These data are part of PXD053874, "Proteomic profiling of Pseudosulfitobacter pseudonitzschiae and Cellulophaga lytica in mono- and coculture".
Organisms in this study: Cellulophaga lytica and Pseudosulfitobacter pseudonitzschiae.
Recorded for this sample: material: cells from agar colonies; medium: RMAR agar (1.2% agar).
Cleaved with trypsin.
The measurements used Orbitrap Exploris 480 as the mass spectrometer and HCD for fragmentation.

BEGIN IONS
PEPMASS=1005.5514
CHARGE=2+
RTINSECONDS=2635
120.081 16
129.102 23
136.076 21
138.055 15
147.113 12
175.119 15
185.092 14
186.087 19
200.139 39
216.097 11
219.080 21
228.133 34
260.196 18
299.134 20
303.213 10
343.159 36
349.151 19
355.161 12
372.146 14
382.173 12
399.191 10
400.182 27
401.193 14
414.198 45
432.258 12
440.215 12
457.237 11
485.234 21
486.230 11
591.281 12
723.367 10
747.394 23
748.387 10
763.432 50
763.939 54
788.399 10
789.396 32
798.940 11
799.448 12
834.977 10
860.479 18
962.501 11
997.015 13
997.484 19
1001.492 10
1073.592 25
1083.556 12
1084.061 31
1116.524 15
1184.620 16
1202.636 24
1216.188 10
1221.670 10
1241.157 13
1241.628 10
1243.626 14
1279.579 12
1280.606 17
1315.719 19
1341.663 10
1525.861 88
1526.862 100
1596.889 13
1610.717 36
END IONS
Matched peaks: 175.119 y1, 200.139 a2, 228.133 b2, 303.213 y2, 343.159 b3, 355.161 internal-DAAP, 414.198 b4, 432.258 y3, 457.237 a5, 485.234 b5, 747.394 y6, 763.432 y13^2, 763.939 y13^2+i, 860.479 y7, 1073.592 y9, 1184.620 y10-H2O, 1202.636 y10, 1315.719 y11, 1525.861 y13, 1526.862 y13+i, 1596.889 y14
ID: NIDAAPLLENVLSLDEKR
Estimated confidence: 99%
PTMs: none; Elemental formula: C87H148N24O30; Calculated mass: 2009.0793 Da; Matched intensity: 50%; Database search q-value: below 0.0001; Protein match: Serine--tRNA ligase (Celly_1767, F0RBG9); Residues: 22-39; Species: Cellulophaga lytica; Measured neutral mass: 2009.088 Da